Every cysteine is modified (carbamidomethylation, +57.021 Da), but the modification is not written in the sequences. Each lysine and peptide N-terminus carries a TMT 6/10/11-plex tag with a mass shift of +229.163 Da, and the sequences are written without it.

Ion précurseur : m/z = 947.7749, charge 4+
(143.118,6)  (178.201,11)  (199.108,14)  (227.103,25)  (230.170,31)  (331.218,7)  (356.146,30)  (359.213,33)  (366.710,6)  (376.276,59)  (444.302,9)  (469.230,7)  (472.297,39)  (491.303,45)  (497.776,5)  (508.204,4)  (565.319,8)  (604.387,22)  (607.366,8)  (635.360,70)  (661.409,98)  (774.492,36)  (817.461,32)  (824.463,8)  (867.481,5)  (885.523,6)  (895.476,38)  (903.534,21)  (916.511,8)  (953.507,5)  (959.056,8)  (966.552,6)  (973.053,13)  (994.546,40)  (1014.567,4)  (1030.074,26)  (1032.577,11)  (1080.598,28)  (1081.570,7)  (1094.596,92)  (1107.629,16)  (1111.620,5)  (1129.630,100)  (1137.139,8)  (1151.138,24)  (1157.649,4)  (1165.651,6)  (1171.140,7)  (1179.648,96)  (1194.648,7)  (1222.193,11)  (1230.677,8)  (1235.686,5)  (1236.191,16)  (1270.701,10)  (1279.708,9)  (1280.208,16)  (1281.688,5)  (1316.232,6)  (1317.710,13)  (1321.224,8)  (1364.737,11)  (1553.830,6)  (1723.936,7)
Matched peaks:
* 376.276 = y1 +K
* 491.303 = y2 +D
* 604.387 = y3 +L
* 661.409 = y4 +G
* 774.492 = y5 +L
* 903.534 = y6 +E
* 1032.577 = y7 +E
* 1129.630 = y8 +P
* 565.319 = y8++
* 1230.677 = y9 +T
* 1317.710 = y10 +S
* 359.213 = b1 +E
* 472.297 = b2 +I
* 635.360 = b3 +Y
* 895.476 = b5 +PY
* 994.546 = b6 +V
* 1107.629 = b7 +I
* 1235.686 = b8 +Q
* 1364.737 = b9 +E
* 817.461 = b11++ +LR
* 916.511 = b13++ +PT
* 973.053 = b14++ +L
* 1030.074 = b15++ +N
* 1094.596 = b16++ +E
* 1151.138 = b17++ +L
* 1179.648 = b18++ +G
* 1236.191 = b19++ +I
* 1279.708 = b20++ +S
* 885.523 = y6-H2O
* 1014.567 = y7-H2O
* 1111.620 = y8-H2O
* 1171.140 = b18-NH3++
* 1270.701 = b20-H2O++
* 1321.224 = b21-H2O++
* 331.218 = a1
* 444.302 = a2
* 607.366 = a3
* 867.481 = a5
* 966.552 = a6
* 199.108 = internal PT
* 227.103 = internal PE
* 356.146 = internal PEE
* 469.230 = internal PEEL
* 230.170 = tag ion
* 1280.208 = b20++ isotope
Top hit: EIYPYVIQELRPTLNELGISTPEELGLDK (firm)
PTMs: only the fixed ones | Theoretical neutral mass: 3787.0701 Da | Precursor error: +0.1 ppm | Intensity explained: 89% | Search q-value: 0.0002 | Protein match: Cytochrome c oxidase subunit 5A, mitochondrial (Cox5a, P12787) | Position in protein: 117-145

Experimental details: Sampled organism(s): Mus musculus. Sample conditions: run type: fraction series; material: liver; genotype: Hlcs floxed; time: 24 h fasted; tmt mix: eGFP-injected control and iCre-injected Hlcs liver knockout; fraction: 10. Peptides were generated by digestion with trypsin. Data were collected with HCD fragmentation on Orbitrap Fusion Lumos.